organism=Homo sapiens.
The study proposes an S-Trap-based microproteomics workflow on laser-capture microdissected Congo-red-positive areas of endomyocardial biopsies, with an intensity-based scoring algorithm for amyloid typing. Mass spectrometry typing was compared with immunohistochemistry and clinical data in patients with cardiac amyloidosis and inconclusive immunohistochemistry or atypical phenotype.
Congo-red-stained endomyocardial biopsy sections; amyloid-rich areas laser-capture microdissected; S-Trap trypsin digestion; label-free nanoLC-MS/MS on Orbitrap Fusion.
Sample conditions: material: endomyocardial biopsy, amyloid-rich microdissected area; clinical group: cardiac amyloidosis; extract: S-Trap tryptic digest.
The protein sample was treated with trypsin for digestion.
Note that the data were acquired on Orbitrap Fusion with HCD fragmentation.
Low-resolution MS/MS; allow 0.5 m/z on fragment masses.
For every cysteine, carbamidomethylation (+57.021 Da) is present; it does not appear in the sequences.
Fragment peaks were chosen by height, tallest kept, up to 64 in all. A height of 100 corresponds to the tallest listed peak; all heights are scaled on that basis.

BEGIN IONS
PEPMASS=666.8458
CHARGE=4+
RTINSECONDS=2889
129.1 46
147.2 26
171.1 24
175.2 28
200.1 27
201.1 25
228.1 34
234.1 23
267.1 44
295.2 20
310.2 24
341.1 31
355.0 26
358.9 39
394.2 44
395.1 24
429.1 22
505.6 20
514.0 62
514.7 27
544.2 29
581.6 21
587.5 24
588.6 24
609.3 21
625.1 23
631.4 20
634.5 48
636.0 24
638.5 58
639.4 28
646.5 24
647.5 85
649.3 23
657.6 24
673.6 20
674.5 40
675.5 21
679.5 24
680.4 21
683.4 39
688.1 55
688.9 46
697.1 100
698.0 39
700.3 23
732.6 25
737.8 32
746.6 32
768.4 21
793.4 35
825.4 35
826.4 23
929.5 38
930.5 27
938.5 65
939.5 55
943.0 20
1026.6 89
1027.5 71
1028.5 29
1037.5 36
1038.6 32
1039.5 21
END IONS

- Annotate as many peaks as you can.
  129.1 -> y_1-H2O, 147.2 -> y_1, 200.1 -> a_2, 228.1 -> b_2, 234.1 -> y_2, 295.2 -> y_5++, 341.1 -> b_3, 514.0 -> y_9++, 587.5 -> y_10++, 609.3 -> y_16+++, 647.5 -> b_11++, 697.1 -> b_12++, 700.3 -> y_6-NH3, 746.6 -> b_13++, 929.5 -> y_8, 930.5 -> y_8 iso1, 1026.6 -> y_9, 1027.5 -> y_9 iso1

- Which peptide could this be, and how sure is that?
  QVLLKEEHSDNVVM(ox)PPDQIIESK (highly likely, 95%)

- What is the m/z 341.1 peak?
  That's b_3 at m/z 341.1, in other words the first 3 residues (QVL), charge 1+.